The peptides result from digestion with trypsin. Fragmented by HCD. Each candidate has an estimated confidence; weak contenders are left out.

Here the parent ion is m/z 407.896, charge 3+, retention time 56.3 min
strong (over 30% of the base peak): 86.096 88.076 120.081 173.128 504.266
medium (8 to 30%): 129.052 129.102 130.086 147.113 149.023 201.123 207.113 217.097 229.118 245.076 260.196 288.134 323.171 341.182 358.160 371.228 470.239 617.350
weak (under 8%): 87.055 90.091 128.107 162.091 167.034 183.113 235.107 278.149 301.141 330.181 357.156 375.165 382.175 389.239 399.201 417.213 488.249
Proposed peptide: SIFSAVLDELK
Estimated confidence: secure, 99%
Mods: none; Chemical formula: C56H92N12O18; Calculated monoisotopic mass: 1220.6653 Da; Intensity explained: 72%; Stretches of unproven order: S1-I2, F3-V6
Peak annotations: imm L/I (86.096); a2 (173.128); imm F (120.081); y4 (504.266); b2 (201.123); y2 (260.196); y1 (147.113); int FS-18 (217.097); y1-18 (129.102); y5 (617.350); int LDE (358.160); int DE (245.076); int LD (229.118); y1-17 (130.086); y3-18 (371.228); int FS-28 (207.113); int FS (235.107); y3 (389.239); b5-18 (488.249); b4-18 (417.213); b2-18 (183.113); b3-18 (330.181)